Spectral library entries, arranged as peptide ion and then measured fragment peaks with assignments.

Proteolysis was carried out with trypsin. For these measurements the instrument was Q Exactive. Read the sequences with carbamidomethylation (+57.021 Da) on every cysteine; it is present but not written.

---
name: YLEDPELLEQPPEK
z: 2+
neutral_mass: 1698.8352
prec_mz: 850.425
mz: [102.0548, 110.0715, 120.0807, 129.1019, 136.0753, 147.1126, 173.1270, 199.1068, 215.1381, 227.1020, 243.1333, 245.0755, 249.1590, 277.1189, 277.1531, 324.1533, 340.1846, 342.1277, 342.1653, 358.1589, 373.2061, 399.1966, 442.2308, 452.2503, 453.2663, 470.2590, 521.2220, 568.2983, 580.3007, 581.2930, 598.3193, 697.3348, 710.3639, 727.3597, 840.4423, 953.5173, 1067.2772, 1179.6306, 1180.5845, 1316.4216]
intensity: [37, 44, 88, 64, 930, 44, 77, 95, 103, 258, 217, 35, 854, 38, 248, 38, 172, 48, 151, 46, 151, 55, 43, 47, 30, 999, 39, 37, 29, 164, 34, 47, 74, 58, 149, 85, 32, 178, 39, 31]
ann: ["imm. E", null, null, "y1-H2O+", "imm. Y", "y1+", null, "internal PE-CO", "internal LE-CO", "internal PE", "internal LE", "internal ED", "a2+", null, "b2+", "internal PPE", "internal PEL", "internal EDP", null, "internal LED", "y3+", null, null, "y4-H2O+", "internal PELL", "y4+", "b4+", null, "y5-H2O+", "y5-NH3+", "y5+", null, "internal PELLEQ", "y6+", "y7+", "y8+", null, "y10+", null, null]
Reliability: 99%

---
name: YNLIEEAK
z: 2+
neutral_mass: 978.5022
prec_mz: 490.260
mz: [104.0531, 119.0496, 129.1024, 130.0863, 136.0758, 147.0442, 147.1130, 155.1180, 166.0863, 169.1337, 173.0564, 175.1194, 185.1653, 199.1804, 200.1393, 203.1225, 217.1373, 218.1504, 227.1757, 228.1351, 233.0918, 243.1343, 259.0933, 261.0874, 278.1135, 329.1819, 346.1752, 347.1915, 362.2027, 372.1756, 458.2247, 459.2617, 461.2699, 476.2360, 589.3179, 684.4069, 702.3986, 734.3781, 815.4307, 816.4363]
intensity: [40, 79, 178, 81, 999, 36, 111, 142, 93, 31, 73, 57, 54, 53, 59, 59, 43, 160, 42, 60, 154, 43, 40, 64, 160, 63, 57, 37, 60, 57, 89, 36, 69, 121, 114, 32, 47, 54, 28, 64]
ann: [null, null, "y1-H2O+", "y1-NH3+", "imm. Y", null, "y1+", null, null, null, null, null, null, "internal LI-CO", "y2-H2O+", null, null, "y2+", "internal LI", "internal NL", null, "internal IE", "internal EE", "b2-NH3+", "b2+", "y3-H2O+", null, "y3+", null, "internal IEE", "y4-H2O+", null, null, "y4+", "y5+", null, "y6+", null, null, "y7+"]
Reliability: 99%

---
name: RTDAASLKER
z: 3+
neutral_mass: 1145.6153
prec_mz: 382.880
mz: [84.0816, 86.0971, 110.0719, 112.0877, 129.1025, 130.0865, 136.0759, 147.1133, 157.1343, 173.1287, 175.1193, 199.7326, 244.1666, 268.9645, 304.1616, 373.1830, 376.8743, 394.2437, 415.2317, 432.2576, 444.2204, 487.2622, 494.8221, 507.8274, 515.2572, 529.6089, 545.3406, 547.1418, 567.2583, 584.2799, 602.2916, 614.3627, 632.3735, 687.3785, 708.4396, 715.3791, 797.0211, 813.7896, 1113.8145, 1146.6260]
intensity: [584, 999, 97, 60, 814, 111, 649, 120, 199, 56, 505, 412, 168, 73, 335, 742, 68, 56, 73, 895, 968, 77, 65, 59, 497, 57, 403, 59, 64, 314, 426, 69, 700, 61, 373, 95, 81, 80, 83, 274]
ann: ["imm. K-NH3", "imm. L/I", null, "imm. R-NH3", null, null, null, null, null, null, "y1+", null, null, null, "y2+", "b3+", "prec-H2O+++", null, "y3-NH3+", "y3+", "b4+", "a5+", null, null, "b5+", null, "y4+", null, null, "b6-H2O+", "b6+", "y5-H2O+", "y5+", "a7+", null, "b7+", null, null, null, "prec+"]
Reliability: 99%